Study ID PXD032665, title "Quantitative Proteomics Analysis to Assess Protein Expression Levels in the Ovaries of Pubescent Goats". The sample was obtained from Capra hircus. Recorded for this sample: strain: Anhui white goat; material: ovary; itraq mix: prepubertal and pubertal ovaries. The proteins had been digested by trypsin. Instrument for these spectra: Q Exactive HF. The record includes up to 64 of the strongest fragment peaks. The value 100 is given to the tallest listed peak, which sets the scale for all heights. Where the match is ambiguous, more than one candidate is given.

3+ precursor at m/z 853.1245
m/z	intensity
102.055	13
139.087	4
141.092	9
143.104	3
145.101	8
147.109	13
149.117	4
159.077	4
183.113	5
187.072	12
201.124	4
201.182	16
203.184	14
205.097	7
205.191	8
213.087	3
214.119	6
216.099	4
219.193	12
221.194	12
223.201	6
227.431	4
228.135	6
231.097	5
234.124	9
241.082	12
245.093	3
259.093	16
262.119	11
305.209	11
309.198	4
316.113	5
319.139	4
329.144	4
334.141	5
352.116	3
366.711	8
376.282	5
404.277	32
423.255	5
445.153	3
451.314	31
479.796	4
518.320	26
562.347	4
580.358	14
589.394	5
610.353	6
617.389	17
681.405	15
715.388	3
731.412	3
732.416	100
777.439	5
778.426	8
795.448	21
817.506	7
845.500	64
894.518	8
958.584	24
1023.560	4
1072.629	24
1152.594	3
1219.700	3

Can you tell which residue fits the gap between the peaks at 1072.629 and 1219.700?
Difference 147.071, in line with phenylalanine (F) (residue mass 147.068).

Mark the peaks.
imm E 102.055, int(GE-CO) 159.077, int(GE) 187.072, int(FG) 205.097, int(TE-H2O) 213.087, int(NV) 214.119, int(NT) 216.099, int(IN) 228.135, int(TE) 231.097, int(NF-CO) 234.124, int(EE-H2O) 241.082, int(EE) 259.093, int(NF) 262.119, tag ion 305.209, int(GEE) 316.113, int(NFG) 319.139, int(NVD) 329.144, a1 376.282, b1 404.277, int(GEEE) 445.153, y1 451.314, b2 518.320, y2-H2O 562.347, y2 580.358, a3 589.394, b3 617.389, y3 681.405, b4-NH3 715.388, b4 732.416, y4-H2O 777.439, y4-NH3 778.426, y4 795.448, a5 817.506, b5 845.500, y5 894.518, b6 958.584, y6 1023.560, b7 1072.629, y7 1152.594, b8 1219.700

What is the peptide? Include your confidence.
[iTRAQ8plex]-VNVDIINFGEEEVNTEK[iTRAQ8plex] [99%]

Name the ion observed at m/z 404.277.
The identity of the m/z 404.277 peak is b1: the first residue (V), charge 1+.

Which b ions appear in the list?
b1, b2, b3, b4, b5, b6, b7 and b8.